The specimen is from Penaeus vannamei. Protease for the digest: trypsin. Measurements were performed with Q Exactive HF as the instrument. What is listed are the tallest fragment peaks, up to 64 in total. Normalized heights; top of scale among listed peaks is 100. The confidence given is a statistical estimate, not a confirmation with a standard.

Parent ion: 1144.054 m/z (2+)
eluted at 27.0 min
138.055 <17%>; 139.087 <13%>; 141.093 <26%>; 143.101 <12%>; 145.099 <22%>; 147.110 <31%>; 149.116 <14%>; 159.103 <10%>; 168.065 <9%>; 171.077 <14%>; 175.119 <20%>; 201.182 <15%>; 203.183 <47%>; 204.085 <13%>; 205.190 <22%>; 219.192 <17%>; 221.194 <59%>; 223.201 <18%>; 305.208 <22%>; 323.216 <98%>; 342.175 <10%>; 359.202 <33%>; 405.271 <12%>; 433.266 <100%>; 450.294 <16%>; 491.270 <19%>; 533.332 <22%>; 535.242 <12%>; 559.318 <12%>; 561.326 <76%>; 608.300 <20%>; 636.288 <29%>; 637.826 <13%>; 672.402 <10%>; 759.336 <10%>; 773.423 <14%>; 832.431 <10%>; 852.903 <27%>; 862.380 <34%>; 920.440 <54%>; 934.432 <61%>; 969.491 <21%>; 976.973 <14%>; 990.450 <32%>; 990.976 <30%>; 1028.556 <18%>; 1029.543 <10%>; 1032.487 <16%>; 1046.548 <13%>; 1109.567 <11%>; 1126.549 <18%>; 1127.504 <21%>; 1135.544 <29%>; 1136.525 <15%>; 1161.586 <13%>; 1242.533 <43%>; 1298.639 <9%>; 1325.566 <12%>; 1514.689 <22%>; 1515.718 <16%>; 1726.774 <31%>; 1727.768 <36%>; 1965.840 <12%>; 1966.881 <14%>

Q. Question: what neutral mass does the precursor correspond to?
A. 2286.093 Da, obtained as 2 × (m/z − 1.00728).

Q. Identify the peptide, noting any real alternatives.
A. [+304.2054]-QQPDNSAGSEHC[+57.0215]LSLPSR
Confidence in the match: 0.99

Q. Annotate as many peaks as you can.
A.
m/z 175.119: y1
m/z 342.175: y3-17
m/z 359.202: y3
m/z 405.271: a1
m/z 433.266: b1
m/z 533.332: a2
m/z 559.318: y5
m/z 561.326: b2
m/z 672.402: y6
m/z 832.431: y7
m/z 969.491: y8
m/z 1135.544: prec-17^2+
m/z 1514.689: y14
m/z 1726.774: y16
m/z 1727.768: y16 isotope

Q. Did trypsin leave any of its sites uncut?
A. No, none.

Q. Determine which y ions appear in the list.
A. y1, y3, y5, y6, y7, y8, y14 and y16.